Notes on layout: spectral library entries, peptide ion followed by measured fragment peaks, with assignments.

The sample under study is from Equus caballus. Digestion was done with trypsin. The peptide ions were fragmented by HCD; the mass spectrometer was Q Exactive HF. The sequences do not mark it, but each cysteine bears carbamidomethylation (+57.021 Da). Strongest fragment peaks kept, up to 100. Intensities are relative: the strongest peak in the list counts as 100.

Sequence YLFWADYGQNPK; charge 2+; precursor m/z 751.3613
101.071 25 imm. Q
110.071 17
120.081 59 imm. F
129.102 56 y1-H2O
132.081 7
136.076 60 imm. Y
141.102 10
143.118 12
147.113 12 y1
157.134 9
158.093 5
159.077 6
159.092 18 imm. W
167.093 6
169.133 15
171.113 10
173.129 6
175.087 17
175.119 16
177.102 39
183.149 23
185.129 13
187.087 5
195.113 6
197.129 9
201.123 8
204.135 8
211.145 10
214.155 100
221.128 11
231.113 8
232.140 19
237.124 9
242.150 59
242.186 15
244.166 17 y2
249.125 14
249.160 78 a2
254.150 10
262.141 6
265.119 6
270.182 7
272.160 10
277.154 61 b2
283.139 7
288.171 8
298.177 8
306.160 17
308.198 10
333.192 6
334.154 15
341.181 7 y3-NH3
342.180 5
358.209 15 y3
395.230 8
405.186 7
417.214 7
424.226 8 b3
425.212 37
448.219 6
538.289 8
543.288 18 y5
561.295 9
579.348 6
633.289 6
638.807 13
649.268 5
657.399 9
667.323 8
677.343 8
687.313 6
689.347 6
706.352 30 y6
708.370 10
744.330 31
745.322 12
779.405 18
790.432 8
821.377 26 y7
857.413 21
892.415 54 y8
938.521 10
942.455 11
953.450 25
976.497 17
994.475 12
1055.537 7
1057.568 6
1066.535 14
1078.495 26 y9
1089.580 7
1170.565 20
1179.551 6
1180.552 6
1225.566 17 y10
1229.617 5
1276.612 26
1278.598 6
1333.626 5
1347.634 7
P(correct): 0.99

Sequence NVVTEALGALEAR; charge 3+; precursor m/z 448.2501
101.071 9 internal GA-CO
102.055 3 imm. E
110.071 4
111.190 3
112.088 3 imm. R-NH3
120.081 20
120.530 3
127.086 7
129.066 5 internal GA
129.102 12
136.075 8
141.102 8
143.118 9 internal LG-CO
144.080 4
147.113 5
157.134 9 internal AL-CO
158.093 7 y1-NH3
169.097 9
171.112 4 internal LG
173.128 9 internal VT-CO
175.119 23 y1
183.113 8 internal VT-H2O
185.128 4 internal AL
186.124 51 a2
187.107 4
197.128 3
200.139 15
201.123 7 internal VT
203.104 4 internal TE-CO
204.133 3
214.119 27 b2
215.139 5 internal LE-CO
229.131 4 y2-NH3
231.098 9 internal TE
233.165 5
234.124 6
235.105 3
240.134 5
240.206 5
242.149 6 internal ALG
243.134 6 internal LE
244.168 3
244.647 3 y4++
246.156 41 y2
246.182 6
254.152 4
260.198 3
268.201 5
301.448 8
302.134 13 internal TEA
310.214 4
312.154 7
313.187 12 b3
314.173 4 internal EAL
340.159 3
355.355 3
357.186 6 y3-H2O
358.177 3 y3-NH3
375.199 41 y3
376.197 8
383.191 4
397.206 3 b4-NH3
401.203 7 internal VTEA
408.950 3
409.124 5
409.221 4
414.239 5 b4
426.195 4
488.282 44 y4
497.235 3
525.266 10 b5-H2O
535.329 5
555.383 14
559.318 19 y5
596.303 3 b6-H2O
597.289 4 b6-NH3
614.316 10 b6
616.341 100 y6
635.372 4
729.429 17 y7
800.458 11 y8
929.506 4 y9
1250.654 4
P(correct): 0.99

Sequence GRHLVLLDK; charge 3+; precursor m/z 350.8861
102.055 8
110.071 36 imm. H
115.087 6
120.081 44
129.065 6
129.102 100 y1-H2O
130.086 57 y1-NH3
136.076 22
141.102 12
143.118 14
147.113 61 y1
158.092 7
159.091 8
162.101 11
167.093 54 b3-H2O++
169.133 21
175.119 41
176.098 19 b3++
180.088 6
185.165 31
186.123 11
196.118 7 b2-H2O
197.103 17 b2-NH3
197.128 11
199.181 22
201.123 7
204.134 20
213.160 15
214.130 51 b2
218.642 18
223.082 12
226.118 16
227.175 11
232.141 6
232.640 33 b4++
236.115 8
244.129 15 y2-H2O
245.112 9 y2-NH3
252.108 8
254.161 9
255.143 10
262.140 91 y2
266.124 7
268.177 35
272.171 19
277.129 8
280.103 9
282.175 14 b5++
292.150 17
294.154 6
303.208 8
306.156 8
309.130 25
320.661 12
322.151 7
323.145 7
323.190 21 a3
333.179 10 b3-H2O
334.153 22
338.716 8 b6++
342.204 10 internal LLD
343.209 19
345.227 10
348.693 8
367.245 9
375.224 42 y3
377.203 8
380.165 16
385.256 8
408.198 46
419.203 17
420.158 11
422.252 6
436.279 30 a4
437.187 18
450.243 28
455.201 13
464.273 87 b4
466.215 7
474.266 7
476.219 10
479.272 66
488.308 36 y4
496.289 13
507.268 45
512.221 21
513.308 15
535.347 14 a5
563.342 42 b5
565.287 7
583.294 50
587.369 15
605.306 8
623.290 9
625.301 7
640.315 42
648.427 7 a6
675.391 14
676.422 25 b6
696.377 9
P(correct): 0.99

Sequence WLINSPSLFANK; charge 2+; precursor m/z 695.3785
101.071 14
102.055 10
110.071 20
120.081 54 imm. F
129.102 56 y1-H2O
130.065 19
130.086 18 y1-NH3
132.079 8
136.076 37
141.102 15
143.118 46
144.077 22
145.061 16
147.112 21 y1
155.081 10
159.076 15
159.092 45 imm. W
167.093 10
169.097 11
169.133 8
170.060 8
171.113 7
173.129 37
175.119 19
177.102 32
183.113 10
183.149 15
185.091 9
185.165 33
186.124 26
187.087 9
189.099 26
197.129 12
199.180 12
200.103 10
200.141 33
201.123 27
204.135 25
211.144 9
212.103 23
213.160 17
215.139 8
226.118 10
227.153 9
228.134 20
229.118 12
242.151 8
244.166 10
255.108 19
255.149 42
258.144 22
261.156 14 y2
268.165 12
272.176 100 a2
283.143 12
285.133 8
286.140 11
298.176 8 internal PSL
300.128 10
300.169 54 b2
301.448 8
311.171 14
315.166 14 y3-NH3
327.202 8
332.195 15 y3
339.203 10
340.165 27
368.159 14
373.170 11
401.176 12
404.249 7
428.253 7 internal LINS
479.262 20 y4
481.245 8
504.281 11
551.319 13
575.318 7 y5-NH3
617.360 8
631.321 8
679.371 12 y6
687.395 9
757.394 10
759.399 8 y7-NH3
776.429 43 y7
778.449 18
786.462 11
863.464 21 y8
877.505 14
901.488 10
902.487 12
903.494 12
960.480 8 y9-NH3
977.503 35 y9
990.592 10
997.555 17
1016.574 9
1090.583 30 y10
1091.612 31
1203.686 8 y11
1265.572 10
P(correct): 0.99

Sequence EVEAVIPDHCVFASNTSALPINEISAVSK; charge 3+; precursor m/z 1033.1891
110.071 5 imm. H
117.505 4
120.081 15 imm. F
129.102 17 y1-H2O
136.076 8
143.118 7
144.077 7
147.113 7 y1
158.092 4
159.077 7 internal AS
159.091 5
167.092 4
169.098 5
169.133 4
175.119 8
183.113 6
183.150 9 internal IP-CO
187.144 6
200.140 5
201.087 9 internal EA
201.123 11 a2
204.087 4
204.135 5
211.107 6 b2-H2O
211.145 7 internal IP
213.160 5 internal VI
229.119 8 b2
234.145 8 y2
244.094 6 internal NE
244.165 4
257.161 5
258.144 4 internal SAV
261.156 4
300.157 11 internal VEA
301.187 5
301.413 5
301.453 6
325.188 6 internal PIN
340.153 7 b3-H2O
357.178 6 internal INE
358.162 8 b3
400.184 4
409.407 5
411.186 17 b4-H2O
429.199 22 b4
432.244 6
454.231 14 internal PINE
491.283 14 y5
500.269 5 a5
510.258 8 b5-H2O
528.267 24 b5
529.299 19 y10++
539.329 4
542.292 4
567.316 10 internal PINEI
585.841 4 y11++
604.367 6 y6
609.239 11
641.351 10 b6
707.366 6
722.332 5
725.382 9
733.406 5 y7
756.312 11 internal PDHCVF
757.339 4
824.452 11
826.404 7
827.345 11
847.458 13 y8
876.420 6
896.372 4
911.463 4
914.398 5
943.459 8
960.534 5 y9
1020.514 5
1023.992 5
1027.495 4
1028.449 5
1057.590 100 y10
1092.524 4
1101.512 5
1129.480 5
1158.566 4
1170.671 17 y11
1220.599 4 y23-NH3++
1241.709 9 y12
1249.592 8 b11
1269.575 4
1270.548 4
1287.549 4
1311.591 6
1328.760 11
1329.735 6
1382.641 5
1396.662 7 b12
1400.629 5
1467.694 7 b13
1483.725 5
1651.811 7
P(correct): 0.99

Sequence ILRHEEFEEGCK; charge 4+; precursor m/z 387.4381
101.071 7
102.055 42 imm. E
110.071 40 imm. H
112.087 7 imm. R-NH3
115.087 6
120.081 94 imm. F
127.087 6
129.066 7
129.102 100 y1-H2O
130.050 10
130.086 30 y1-NH3
133.043 8 imm. C(cam)
136.076 30
141.066 6
141.102 10
143.118 53
147.113 39 y1
148.076 6
155.081 5
158.093 5
159.076 12
159.091 6
167.094 11
169.061 6
169.097 6
173.092 6
173.129 7
175.119 35
177.103 6
183.113 6
187.109 6
193.097 10
197.129 7
199.107 16
199.181 9 a2
201.032 5
204.134 9
213.087 6
216.135 8
218.059 5
225.098 6
232.141 10
241.081 6
246.674 5
251.150 9
253.167 5
288.202 5
297.120 11
301.444 5
303.178 5
307.144 14 y2
311.195 11
325.193 25 b5++
333.170 5
343.171 14
351.206 5
361.205 5
361.458 5
364.164 39 y3
370.171 7
375.716 20
379.205 5
383.275 7 b3
383.705 5
389.714 68 b6++
409.558 5
418.204 25
440.244 7
444.261 5
449.250 16
452.231 10
454.236 5
463.247 20 b7++
471.764 20
475.195 24 y4-H2O
477.756 5
489.766 5
493.207 7 y4
495.746 10
508.294 5
520.338 18 b4
527.771 6 b8++
528.274 6 b8++ iso1
531.286 15
536.293 5 internal LRHE
545.301 5
546.310 13
546.804 7
552.252 7 internal RHEE
566.324 5
583.279 5 b9-H2O++
586.228 15
646.315 16
649.383 16 b5
665.338 12
681.403 5
750.421 7 a6
775.356 28
778.419 31 b6
925.480 5 b7
P(correct): 0.99